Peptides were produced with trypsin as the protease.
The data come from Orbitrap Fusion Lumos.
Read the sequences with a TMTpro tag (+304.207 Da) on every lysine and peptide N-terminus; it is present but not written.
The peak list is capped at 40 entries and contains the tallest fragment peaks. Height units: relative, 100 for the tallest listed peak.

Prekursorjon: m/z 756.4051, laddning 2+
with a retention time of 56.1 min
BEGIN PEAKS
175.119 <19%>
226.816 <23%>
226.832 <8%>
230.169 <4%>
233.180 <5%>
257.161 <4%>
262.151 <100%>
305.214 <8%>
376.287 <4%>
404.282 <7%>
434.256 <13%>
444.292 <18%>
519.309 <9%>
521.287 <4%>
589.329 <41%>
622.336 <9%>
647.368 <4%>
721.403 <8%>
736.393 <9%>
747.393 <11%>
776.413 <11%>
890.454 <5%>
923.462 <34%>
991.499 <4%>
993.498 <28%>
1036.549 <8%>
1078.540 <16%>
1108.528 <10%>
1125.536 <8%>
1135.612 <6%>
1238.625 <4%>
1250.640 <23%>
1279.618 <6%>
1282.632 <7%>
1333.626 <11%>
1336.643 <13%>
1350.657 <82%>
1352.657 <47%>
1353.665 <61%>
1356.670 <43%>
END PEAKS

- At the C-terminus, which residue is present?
  Arginine [R].

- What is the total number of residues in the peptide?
  A total of 10 residues.

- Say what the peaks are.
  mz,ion
175.119,y1 +R
444.292,y4 +GIV
736.393,y6 +YE
993.498,y8 +QE
1108.528,y9 +D
404.282,b1 +V
519.309,b2 +D
647.368,b3 +Q
776.413,b4 +E
1125.536,b7 +YEG
1238.625,b8 +I
257.161,y2-17
376.287,a1
747.393,precursor-18^2+
305.214,tag ion

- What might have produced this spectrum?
  VDQEYEGIVR
Match probability: 99%
Probable co-eluting peptide: ESTVSDIVDSR, 2+, precursor 756.40. Ions: y2 262.151, b2 521.287, y5 589.329, b3 622.336, b4 721.403, y8 890.454, b6 923.462, y9 991.499, b7 1036.549, y10 1078.540, b8 1135.612, b9 1250.640